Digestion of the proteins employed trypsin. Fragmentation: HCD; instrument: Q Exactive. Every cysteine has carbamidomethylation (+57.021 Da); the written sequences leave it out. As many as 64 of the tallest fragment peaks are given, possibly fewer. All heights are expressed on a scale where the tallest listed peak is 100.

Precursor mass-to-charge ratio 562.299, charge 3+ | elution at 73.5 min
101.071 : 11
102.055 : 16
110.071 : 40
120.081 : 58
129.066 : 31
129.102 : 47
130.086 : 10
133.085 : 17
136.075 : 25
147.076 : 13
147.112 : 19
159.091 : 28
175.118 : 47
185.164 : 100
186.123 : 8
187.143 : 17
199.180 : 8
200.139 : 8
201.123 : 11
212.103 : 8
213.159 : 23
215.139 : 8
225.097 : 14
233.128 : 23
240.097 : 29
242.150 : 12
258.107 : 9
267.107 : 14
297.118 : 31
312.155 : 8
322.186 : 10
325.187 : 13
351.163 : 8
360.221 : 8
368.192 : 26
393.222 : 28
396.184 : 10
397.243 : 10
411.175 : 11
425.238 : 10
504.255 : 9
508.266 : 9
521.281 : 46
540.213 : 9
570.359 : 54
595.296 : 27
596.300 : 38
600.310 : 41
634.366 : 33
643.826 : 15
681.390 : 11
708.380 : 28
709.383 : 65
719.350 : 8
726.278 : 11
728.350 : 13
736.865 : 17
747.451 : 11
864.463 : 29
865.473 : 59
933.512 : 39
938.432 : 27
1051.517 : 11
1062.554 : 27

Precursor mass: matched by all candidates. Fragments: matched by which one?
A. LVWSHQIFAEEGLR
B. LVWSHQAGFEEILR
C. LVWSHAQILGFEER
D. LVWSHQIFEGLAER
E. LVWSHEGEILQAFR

Answer: E (LVWSHEGEILQAFR). b and y ions with a match: 7 for A, 6 for B, 6 for C, 7 for D and 14 for E.

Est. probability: 0.99
Ions assigned: 101.07 is Q immonium; 102.06 is E immonium; 110.07 is H immonium; 120.08 is F immonium; 159.09 is W immonium; 175.12 is y1; 185.16 is a2; 213.16 is b2; 225.10 is internal SH; 242.15 is internal LQ; 267.11 is internal HE; 322.19 is y2; 393.22 is y3; 411.18 is internal WSH; 504.26 is y4-NH3; 521.28 is y4; 600.31 is y10 2+; 634.37 is y5; 643.83 is y11 2+; 728.35 is y12-NH3 2+; 736.87 is y12 2+; 747.45 is y6; 933.51 is y8; 938.43 is b8; 1051.52 is b9; 1062.55 is y9